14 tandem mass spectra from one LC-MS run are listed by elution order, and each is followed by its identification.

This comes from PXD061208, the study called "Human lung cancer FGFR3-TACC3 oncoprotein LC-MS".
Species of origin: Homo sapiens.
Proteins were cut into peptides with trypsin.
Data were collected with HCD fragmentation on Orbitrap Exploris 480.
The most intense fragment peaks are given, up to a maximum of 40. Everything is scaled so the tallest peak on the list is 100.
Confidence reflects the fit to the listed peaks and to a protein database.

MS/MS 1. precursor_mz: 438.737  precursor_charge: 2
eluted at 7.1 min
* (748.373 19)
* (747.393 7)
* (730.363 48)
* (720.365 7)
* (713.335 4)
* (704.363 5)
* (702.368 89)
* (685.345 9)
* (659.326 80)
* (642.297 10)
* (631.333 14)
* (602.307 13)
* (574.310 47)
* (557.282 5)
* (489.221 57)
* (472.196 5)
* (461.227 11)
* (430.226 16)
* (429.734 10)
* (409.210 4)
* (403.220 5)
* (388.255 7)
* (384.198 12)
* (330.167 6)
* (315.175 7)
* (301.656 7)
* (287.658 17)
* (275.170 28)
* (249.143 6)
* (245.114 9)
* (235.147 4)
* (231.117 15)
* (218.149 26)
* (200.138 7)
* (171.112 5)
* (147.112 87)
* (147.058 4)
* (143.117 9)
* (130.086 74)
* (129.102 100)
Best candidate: RTGC[+71.0371]IGAK
Probability: 0.90
Competing matches: none found
Organism: Homo sapiens
Ions assigned:
y1-H2O: 129.10
y1-NH3: 130.09
internal IG-CO: 143.12
y1: 147.11
internal IG: 171.11
y2-H2O: 200.14
y2: 218.15
b4++: 245.11
y3: 275.17
b5++: 301.66
b3: 315.18
b6++: 330.17
y4: 388.26
precursor-H2O++: 429.73
precursor-NH3++: 430.23
a4: 461.23
b4-NH3: 472.20
b4: 489.22
a5: 574.31
b5: 602.31
a6: 631.33
b6-NH3: 642.30
b6: 659.33
a7: 702.37
b7-NH3: 713.34
y7: 720.37
b7: 730.36

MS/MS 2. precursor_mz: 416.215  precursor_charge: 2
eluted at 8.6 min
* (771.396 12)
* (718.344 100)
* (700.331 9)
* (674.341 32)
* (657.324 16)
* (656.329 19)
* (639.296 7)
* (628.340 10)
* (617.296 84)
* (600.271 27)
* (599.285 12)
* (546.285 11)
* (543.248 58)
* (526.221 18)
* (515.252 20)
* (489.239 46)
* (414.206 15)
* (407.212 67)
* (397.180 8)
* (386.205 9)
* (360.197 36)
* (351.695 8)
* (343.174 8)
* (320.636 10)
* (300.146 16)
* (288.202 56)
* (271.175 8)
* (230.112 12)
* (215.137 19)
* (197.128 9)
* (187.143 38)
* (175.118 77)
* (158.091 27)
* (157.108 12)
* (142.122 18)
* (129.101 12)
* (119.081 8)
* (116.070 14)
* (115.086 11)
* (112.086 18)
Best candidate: ITQEGQR
Probability: 0.90
Competing matches: none found
Modified residues: none; Share of listed intensity explained: 62%; Cleavages seen: 5 of 6; Organism: Homo sapiens; Residues whose order the peaks leave open: G5-Q6
Ions assigned:
immonium R-NH3: 112.09
y1-H2O: 157.11
y1-NH3: 158.09
y1: 175.12
a2: 187.14
b2-H2O: 197.13
b2: 215.14
internal TQ: 230.11
y5-H2O++: 300.15
y3-NH3: 343.17
y3: 360.20
precursor-H2O++: 407.21
y4: 489.24
y5-H2O: 599.29
y5-NH3: 600.27
y5: 617.30
y6-H2O: 700.33
y6: 718.34

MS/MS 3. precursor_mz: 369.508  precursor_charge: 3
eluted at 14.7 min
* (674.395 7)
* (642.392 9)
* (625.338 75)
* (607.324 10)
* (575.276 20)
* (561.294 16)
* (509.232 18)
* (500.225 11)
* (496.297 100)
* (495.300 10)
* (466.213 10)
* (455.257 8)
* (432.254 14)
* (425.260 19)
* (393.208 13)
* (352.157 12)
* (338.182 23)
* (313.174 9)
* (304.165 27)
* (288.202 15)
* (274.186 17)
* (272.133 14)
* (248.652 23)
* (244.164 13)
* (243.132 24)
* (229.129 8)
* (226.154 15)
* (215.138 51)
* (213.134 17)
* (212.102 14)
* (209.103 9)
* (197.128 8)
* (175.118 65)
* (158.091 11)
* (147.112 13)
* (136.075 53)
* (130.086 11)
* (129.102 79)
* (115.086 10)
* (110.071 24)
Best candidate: EC[+71.0371]ELEKER
Probability: 0.90
Competing matches: none found
Organism: Homo sapiens
Ions assigned:
y1-NH3: 158.09
y1: 175.12
y2: 304.17
y6-H2O++: 393.21
y3: 432.25
y4: 561.29
y5: 674.40

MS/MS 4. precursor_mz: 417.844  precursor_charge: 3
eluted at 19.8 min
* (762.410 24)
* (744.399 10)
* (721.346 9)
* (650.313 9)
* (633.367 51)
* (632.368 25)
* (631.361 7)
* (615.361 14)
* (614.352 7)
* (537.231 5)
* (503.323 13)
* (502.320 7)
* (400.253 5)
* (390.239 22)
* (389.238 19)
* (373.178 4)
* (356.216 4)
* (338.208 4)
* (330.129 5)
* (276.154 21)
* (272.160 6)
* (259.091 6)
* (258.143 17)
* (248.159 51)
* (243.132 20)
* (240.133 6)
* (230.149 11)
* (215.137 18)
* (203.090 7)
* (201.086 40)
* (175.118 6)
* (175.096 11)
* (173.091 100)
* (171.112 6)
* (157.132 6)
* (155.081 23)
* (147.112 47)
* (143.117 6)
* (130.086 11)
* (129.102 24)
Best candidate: LEC[+71.0371]DHC[+71.0371]SFR
Probability: 0.85
Competing matches: something else (0.15)
Organism: Homo sapiens
Ions assigned:
y1: 175.12
a2: 215.14
b2: 243.13

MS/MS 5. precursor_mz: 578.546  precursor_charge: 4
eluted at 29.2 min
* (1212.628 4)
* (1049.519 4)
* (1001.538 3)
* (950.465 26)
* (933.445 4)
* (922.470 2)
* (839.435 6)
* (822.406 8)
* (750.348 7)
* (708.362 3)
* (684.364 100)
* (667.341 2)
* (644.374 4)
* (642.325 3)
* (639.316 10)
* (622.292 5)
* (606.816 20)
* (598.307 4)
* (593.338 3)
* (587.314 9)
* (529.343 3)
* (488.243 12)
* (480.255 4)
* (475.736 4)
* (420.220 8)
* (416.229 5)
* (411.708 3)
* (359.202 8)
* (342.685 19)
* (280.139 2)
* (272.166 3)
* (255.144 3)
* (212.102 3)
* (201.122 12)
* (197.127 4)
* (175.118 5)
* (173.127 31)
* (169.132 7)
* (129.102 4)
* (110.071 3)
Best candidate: C[+71.0371]KLPEQESLPNDNKDILQR
Probability: 0.90
Competing matches: none found
Organism: Homo sapiens
Ions assigned:
y1: 175.12
b3: 416.23
y4: 529.34
y10-NH3++: 598.31
y10++: 606.82
b5: 642.33
y5: 644.37
y8: 1001.54
y10: 1212.63

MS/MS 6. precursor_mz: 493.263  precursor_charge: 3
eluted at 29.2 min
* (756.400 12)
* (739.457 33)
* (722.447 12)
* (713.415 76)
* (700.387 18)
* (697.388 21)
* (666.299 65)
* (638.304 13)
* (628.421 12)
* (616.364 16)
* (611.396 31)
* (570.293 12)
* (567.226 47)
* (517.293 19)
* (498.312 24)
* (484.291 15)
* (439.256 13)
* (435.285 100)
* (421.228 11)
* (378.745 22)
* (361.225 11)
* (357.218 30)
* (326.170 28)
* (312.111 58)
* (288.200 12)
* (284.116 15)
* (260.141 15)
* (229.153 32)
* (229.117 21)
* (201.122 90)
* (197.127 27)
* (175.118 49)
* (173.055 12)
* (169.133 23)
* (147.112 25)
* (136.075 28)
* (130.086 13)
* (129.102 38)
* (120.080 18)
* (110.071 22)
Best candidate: HC[+71.0371]PSAVVPVELQK
Probability: 0.90
Competing matches: none found
Organism: Homo sapiens
Ions assigned:
immonium H: 110.07
y1-H2O: 129.10
y1-NH3: 130.09
y1: 147.11
b5++: 284.12
b2: 312.11
internal PVE: 326.17
internal PVEL: 439.26
y4: 517.29
b5: 567.23
y5: 616.36
a6: 638.30
b6: 666.30
y6: 713.42

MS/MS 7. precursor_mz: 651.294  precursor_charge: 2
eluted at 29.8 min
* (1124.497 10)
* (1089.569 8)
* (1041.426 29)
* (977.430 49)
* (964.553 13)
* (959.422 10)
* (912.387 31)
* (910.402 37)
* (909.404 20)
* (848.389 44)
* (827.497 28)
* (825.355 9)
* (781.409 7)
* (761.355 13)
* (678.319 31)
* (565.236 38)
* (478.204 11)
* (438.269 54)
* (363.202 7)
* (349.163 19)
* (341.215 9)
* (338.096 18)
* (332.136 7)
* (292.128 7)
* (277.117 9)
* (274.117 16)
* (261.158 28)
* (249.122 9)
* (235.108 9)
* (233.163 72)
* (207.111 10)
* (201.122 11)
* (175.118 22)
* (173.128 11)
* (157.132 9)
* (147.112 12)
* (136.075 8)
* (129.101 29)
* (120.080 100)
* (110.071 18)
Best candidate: LFESM[+15.9949]LSEC[+71.0371]R
Probability: 0.90
Competing matches: none found
Organism: Homo sapiens
Ions assigned:
immonium F: 120.08
internal LS-CO: 173.13
y1: 175.12
internal LS: 201.12
a2: 233.16
internal FE-CO: 249.12
b2: 261.16
internal FE: 277.12
y2-NH3: 332.14
y2: 349.16
y3: 478.20
y4: 565.24
y5: 678.32
y6-CH4SO: 761.36
y6: 825.36
y7-CH4SO: 848.39
y7: 912.39
y8-CH4SO: 977.43
y8: 1041.43
y9-CH4SO: 1124.50

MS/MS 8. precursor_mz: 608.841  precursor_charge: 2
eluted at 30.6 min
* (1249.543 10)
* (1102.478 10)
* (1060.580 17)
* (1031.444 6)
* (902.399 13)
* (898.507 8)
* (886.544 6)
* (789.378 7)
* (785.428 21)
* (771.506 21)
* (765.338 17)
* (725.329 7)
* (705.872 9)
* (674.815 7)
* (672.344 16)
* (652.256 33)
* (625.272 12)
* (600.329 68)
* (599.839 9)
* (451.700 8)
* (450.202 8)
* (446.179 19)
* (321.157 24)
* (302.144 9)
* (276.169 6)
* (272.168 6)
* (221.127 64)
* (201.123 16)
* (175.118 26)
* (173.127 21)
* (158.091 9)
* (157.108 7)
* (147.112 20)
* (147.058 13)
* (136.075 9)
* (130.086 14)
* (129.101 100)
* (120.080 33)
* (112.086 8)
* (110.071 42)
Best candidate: RC[+71.0371]DIIIISGR
Probability: 0.90
Competing matches: none found
Organism: Homo sapiens
Ions assigned:
immonium R-NH3: 112.09
y1-H2O: 157.11
y1-NH3: 158.09
y1: 175.12
y3-NH3: 302.14
b3: 446.18
precursor-H2O++: 599.84
precursor-NH3++: 600.33
b5: 672.34
y7: 771.51
b6: 785.43
y8: 886.54
b7: 898.51
y9: 1060.58

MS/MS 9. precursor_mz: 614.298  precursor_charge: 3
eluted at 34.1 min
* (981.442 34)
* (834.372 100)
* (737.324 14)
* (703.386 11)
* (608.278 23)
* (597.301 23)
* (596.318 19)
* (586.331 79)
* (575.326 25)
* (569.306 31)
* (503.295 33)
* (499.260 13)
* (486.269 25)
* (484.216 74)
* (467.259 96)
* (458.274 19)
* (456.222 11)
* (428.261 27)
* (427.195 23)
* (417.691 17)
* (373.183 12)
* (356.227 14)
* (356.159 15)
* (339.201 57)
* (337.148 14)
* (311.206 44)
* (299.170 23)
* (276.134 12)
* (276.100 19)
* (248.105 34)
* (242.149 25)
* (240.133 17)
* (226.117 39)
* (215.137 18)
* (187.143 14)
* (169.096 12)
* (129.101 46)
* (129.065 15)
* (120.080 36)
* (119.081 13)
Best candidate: TC[+71.0371]TLLEKFPETTGC[+71.0371]R
Probability: 0.90
Competing matches: none found
Organism: Homo sapiens
Ions assigned:
immonium F: 120.08
a2: 248.11
b2: 276.10
y7++: 417.69
y5: 608.28
y6: 737.32
y7: 834.37
y8: 981.44

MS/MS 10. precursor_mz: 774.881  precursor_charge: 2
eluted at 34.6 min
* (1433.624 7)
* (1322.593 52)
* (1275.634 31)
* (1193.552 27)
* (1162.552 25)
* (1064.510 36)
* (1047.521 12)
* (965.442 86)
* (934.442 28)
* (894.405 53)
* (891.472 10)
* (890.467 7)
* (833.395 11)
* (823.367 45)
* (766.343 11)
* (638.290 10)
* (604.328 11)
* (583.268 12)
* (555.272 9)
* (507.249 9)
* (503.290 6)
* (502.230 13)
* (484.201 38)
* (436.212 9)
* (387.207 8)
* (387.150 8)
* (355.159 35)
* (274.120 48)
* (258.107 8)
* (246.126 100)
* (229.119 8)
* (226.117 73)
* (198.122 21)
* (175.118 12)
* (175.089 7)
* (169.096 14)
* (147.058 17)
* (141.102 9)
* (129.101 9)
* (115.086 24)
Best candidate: C[+71.0371]VIDITNDTNLEK
Probability: 0.90
Competing matches: none found
Organism: Homo sapiens
Ions assigned:
y1-H2O: 129.10
a1: 147.06
a2: 246.13
b2: 274.12
b3: 387.21
b4: 502.23
y5: 604.33
y7: 833.40
y8: 934.44
y9: 1047.52
y10: 1162.55
y11: 1275.63

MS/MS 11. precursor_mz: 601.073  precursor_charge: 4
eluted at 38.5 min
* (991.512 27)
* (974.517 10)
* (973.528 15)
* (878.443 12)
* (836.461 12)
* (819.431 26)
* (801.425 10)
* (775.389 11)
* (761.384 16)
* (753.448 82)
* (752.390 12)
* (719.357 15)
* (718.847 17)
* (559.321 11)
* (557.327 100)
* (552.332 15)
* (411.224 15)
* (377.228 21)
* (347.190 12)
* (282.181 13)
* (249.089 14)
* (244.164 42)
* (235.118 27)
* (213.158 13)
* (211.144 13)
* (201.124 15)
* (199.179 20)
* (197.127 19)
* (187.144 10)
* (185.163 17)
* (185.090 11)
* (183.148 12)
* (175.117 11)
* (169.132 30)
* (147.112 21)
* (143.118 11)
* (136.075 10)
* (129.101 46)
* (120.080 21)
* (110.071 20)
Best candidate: HPLTQELKEC[+71.0371]EGIVPVPLAEK
Probability: 0.90
Competing matches: none found
Organism: Homo sapiens
Ions assigned:
immonium H: 110.07
y1-H2O: 129.10
y1: 147.11
internal VP-CO: 169.13
internal PL-CO: 183.15
internal IV-CO: 185.16
internal VP: 197.13
internal PL: 211.14
internal IV: 213.16
b2: 235.12
internal PLA: 282.18
y3: 347.19
y7++: 377.23
internal PLAE: 411.22
y5: 557.33
b12++: 718.85
y13-NH3++: 719.36
b20+++: 752.39
y7: 753.45
b13++: 775.39
b7-H2O: 801.43
b7: 819.43

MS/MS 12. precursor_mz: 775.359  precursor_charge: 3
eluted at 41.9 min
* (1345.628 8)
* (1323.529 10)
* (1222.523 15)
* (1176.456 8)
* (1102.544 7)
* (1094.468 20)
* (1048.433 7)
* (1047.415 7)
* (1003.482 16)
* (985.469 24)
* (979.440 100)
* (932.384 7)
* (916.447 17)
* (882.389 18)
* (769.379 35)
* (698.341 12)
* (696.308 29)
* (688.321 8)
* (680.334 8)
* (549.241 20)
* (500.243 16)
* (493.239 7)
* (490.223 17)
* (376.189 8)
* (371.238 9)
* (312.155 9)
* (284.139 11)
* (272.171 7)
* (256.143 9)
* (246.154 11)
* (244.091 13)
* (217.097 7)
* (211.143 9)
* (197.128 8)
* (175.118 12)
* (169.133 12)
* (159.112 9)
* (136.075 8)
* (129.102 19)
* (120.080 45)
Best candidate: KGAQDPTAFSVQDPWFC[+71.0371]EAR
Probability: 0.90
Competing matches: none found
Organism: Homo sapiens
Ions assigned:
b3-H2O++: 120.08
y1: 175.12
internal QD: 244.09
y2: 246.15
internal PW-CO: 256.14
internal PW: 284.14
b8-H2O++: 376.19
y7++: 490.22
b10-H2O++: 493.24
b5: 500.24
y4: 549.24
b7-H2O: 680.33
y5: 696.31
b7: 698.34
b8: 769.38
y6: 882.39
b9: 916.45
y7: 979.44
b10-H2O: 985.47
b10: 1003.48
y8: 1094.47
b11: 1102.54
y9: 1222.52
b13: 1345.63
Probably mixed in: LPVDSVFNKFEDEDSDDVPR, 3+, precursor 775.03. Ions: b2 211.14, y2 272.17, y3 371.24, y6 688.32, y8 932.38, y9 1047.42, y10 1176.46, y11 1323.53

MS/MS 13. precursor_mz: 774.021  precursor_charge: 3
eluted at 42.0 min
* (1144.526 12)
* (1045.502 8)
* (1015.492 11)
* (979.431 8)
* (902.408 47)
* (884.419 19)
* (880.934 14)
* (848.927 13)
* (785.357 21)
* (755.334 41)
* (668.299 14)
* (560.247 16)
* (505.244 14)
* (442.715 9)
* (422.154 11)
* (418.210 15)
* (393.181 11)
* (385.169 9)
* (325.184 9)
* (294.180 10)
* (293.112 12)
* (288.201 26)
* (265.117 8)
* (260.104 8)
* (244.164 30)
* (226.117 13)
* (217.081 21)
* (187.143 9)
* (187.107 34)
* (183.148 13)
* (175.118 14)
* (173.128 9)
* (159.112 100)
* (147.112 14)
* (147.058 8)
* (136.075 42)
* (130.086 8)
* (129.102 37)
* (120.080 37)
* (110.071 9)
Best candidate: MQKGDPQVYEELFSYSC[+71.0371]PK
Probability: 0.90
Competing matches: none found
Organism: Homo sapiens
Ions assigned:
immonium F: 120.08
y1-H2O: 129.10
y1-NH3: 130.09
immonium Y: 136.08
y1: 147.11
internal PQ: 226.12
y2: 244.16
b2: 260.10
internal YE-CO: 265.12
internal YE: 293.11
internal PQV: 325.18
b7++: 393.18
y3: 418.21
internal YEE: 422.15
b8++: 442.72
y4: 505.24
b5: 560.25
y5: 668.30
y6: 755.33
b7: 785.36
b8: 884.42
y7: 902.41
y8: 1015.49
y9: 1144.53

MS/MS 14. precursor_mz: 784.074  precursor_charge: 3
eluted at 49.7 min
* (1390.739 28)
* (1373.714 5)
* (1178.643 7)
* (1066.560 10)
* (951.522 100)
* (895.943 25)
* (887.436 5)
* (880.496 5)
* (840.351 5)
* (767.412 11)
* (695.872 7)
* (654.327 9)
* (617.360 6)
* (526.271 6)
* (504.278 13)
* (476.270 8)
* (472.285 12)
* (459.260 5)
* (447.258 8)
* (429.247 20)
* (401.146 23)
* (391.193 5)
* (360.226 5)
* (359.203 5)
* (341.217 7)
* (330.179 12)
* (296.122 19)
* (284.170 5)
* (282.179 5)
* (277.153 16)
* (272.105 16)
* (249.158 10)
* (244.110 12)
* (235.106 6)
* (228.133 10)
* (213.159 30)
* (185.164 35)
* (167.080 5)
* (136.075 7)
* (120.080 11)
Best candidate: VIFSIPC[+71.0371]EPNLDALIQNQHK
Probability: 0.90
Competing matches: none found
Organism: Homo sapiens
Ions assigned:
immonium F: 120.08
a2: 185.16
b2: 213.16
internal NL: 228.13
internal FS: 235.11
internal PC[+71.0371]-CO: 244.11
internal PC[+71.0371]: 272.11
y2: 284.17
b3: 360.23
internal PC[+71.0371]E: 401.15
b4-H2O: 429.25
b4: 447.26
y8++: 476.27
y4: 526.27
y5: 654.33
y12++: 695.87
y6: 767.41
y7: 880.50
y15-NH3++: 887.44
y15++: 895.94
y9: 1066.56
y12-NH3: 1373.71
y12: 1390.74
Probably mixed in: YLLNIPGPIDIPSR, 2+, precursor 784.44. Ions: b2 277.15, y3 359.20, y4 472.29, b4 504.28, b5 617.36, y9 951.52, y11 1178.64